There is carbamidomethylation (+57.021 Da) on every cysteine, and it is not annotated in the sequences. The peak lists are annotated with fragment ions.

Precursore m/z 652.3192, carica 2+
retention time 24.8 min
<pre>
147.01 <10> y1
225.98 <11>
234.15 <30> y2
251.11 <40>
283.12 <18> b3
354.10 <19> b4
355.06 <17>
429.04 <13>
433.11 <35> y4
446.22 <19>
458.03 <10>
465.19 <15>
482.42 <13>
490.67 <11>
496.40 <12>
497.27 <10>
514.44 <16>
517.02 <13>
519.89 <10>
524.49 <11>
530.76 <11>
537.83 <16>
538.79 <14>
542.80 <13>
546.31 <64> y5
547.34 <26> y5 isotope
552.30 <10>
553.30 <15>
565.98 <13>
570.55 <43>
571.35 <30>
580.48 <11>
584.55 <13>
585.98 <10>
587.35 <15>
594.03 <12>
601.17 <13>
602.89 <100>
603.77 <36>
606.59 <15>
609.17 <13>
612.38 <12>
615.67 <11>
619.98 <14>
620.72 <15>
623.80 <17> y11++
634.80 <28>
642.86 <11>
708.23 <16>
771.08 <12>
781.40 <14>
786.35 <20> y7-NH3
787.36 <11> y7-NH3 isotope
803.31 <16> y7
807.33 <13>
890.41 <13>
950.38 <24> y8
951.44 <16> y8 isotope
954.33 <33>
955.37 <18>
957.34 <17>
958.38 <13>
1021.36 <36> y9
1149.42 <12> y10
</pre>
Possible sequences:
* GPQAM(+15.99)QEIAQSK (99%)
Mods: oxidation on M5 | Molecular formula: C53H90N16O20S | Calculated mass: 1302.6238 Da | Precursor error: +0.0 ppm | Cleavages seen: 9 of 11 | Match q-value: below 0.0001 | Taxon: Filifactor alocis | Measured neutral mass: 1302.624 Da | Order not shown by the fragments: Q6-E7, A9-Q10

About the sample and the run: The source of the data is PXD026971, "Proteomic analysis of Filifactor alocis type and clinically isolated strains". Species: Filifactor alocis. The study compares the whole proteomes of a Filifactor alocis reference strain and nine clinical oral isolates by label-free quantification, in triplicate cultures per strain. Strains carrying the RTX toxin gene ftxA are compared with strains lacking it. Plate-grown cells (FAA, anaerobic, 3 days) suspended in PBS, digested with PreOmics iST kit; nano-LC C18 (EASY-Spray) 110 min gradient, Orbitrap Fusion DDA, HCD ion trap MS/MS; pooled reference sample for Progenesis label-free quantification. Conditions of this sample: material: cells; medium: fastidious anaerobe agar; time: 3 days; extract: tryptic digest (PreOmics iST). Protease used: trypsin. Note that the data were acquired on Orbitrap Fusion with HCD fragmentation. Fragment m/z values are accurate only to about 0.5.